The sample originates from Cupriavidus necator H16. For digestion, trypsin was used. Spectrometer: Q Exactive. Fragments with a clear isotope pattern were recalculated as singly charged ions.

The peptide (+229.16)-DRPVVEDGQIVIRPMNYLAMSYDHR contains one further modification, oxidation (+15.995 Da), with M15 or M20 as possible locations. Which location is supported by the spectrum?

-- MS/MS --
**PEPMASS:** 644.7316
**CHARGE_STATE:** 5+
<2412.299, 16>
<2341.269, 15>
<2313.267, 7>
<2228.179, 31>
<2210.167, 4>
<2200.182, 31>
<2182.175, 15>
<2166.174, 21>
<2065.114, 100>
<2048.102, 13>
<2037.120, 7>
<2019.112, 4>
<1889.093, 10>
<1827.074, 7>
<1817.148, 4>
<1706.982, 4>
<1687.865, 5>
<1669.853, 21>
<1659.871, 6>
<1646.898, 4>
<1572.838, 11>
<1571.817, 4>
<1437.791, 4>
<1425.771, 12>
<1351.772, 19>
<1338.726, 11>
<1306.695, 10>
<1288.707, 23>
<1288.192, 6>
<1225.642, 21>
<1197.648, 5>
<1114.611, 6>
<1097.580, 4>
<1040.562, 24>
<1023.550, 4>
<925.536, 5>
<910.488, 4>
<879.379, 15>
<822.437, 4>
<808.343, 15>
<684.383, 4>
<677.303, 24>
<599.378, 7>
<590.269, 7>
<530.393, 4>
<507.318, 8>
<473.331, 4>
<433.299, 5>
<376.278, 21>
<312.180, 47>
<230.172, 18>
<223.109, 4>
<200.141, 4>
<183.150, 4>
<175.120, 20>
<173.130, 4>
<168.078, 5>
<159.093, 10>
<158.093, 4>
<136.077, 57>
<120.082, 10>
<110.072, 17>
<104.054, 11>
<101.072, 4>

What is seen for b16+ at 2065.114, b17+ at 2228.179 and b19+ at 2412.299 fits M15 and does not fit M20. With the modification at M15, the peptide reads (+229.16)-DRPVVEDGQIVIRPM(+15.99)NYLAMSYDHR.

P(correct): 99%
Matched peaks: {"y1+": 175.12, "y2+": 312.18, "y4+": 590.27, "y5+": 677.30, "y6+": 808.34, "y7+": 879.38, "b6+": 925.54, "b7+": 1040.56, "b8+": 1097.58, "b9+": 1225.64, "b10+": 1338.73, "b11+": 1437.79, "b13+": 1706.98, "b16+": 2065.11, "b17+": 2228.18, "b18+": 2341.27, "b19+": 2412.30, "y1-NH3+": 158.09, "b16-NH3+": 2048.10, "b17-H2O+": 2210.17, "b19-H2O++": 1197.65, "b21-H2O++": 1306.70, "a16+": 2037.12, "a17+": 2200.18, "a18+": 2313.27, "immonium Q": 101.07, "immonium M": 104.05, "immonium H": 110.07, "immonium Y": 136.08, "cleaved tag": 230.17}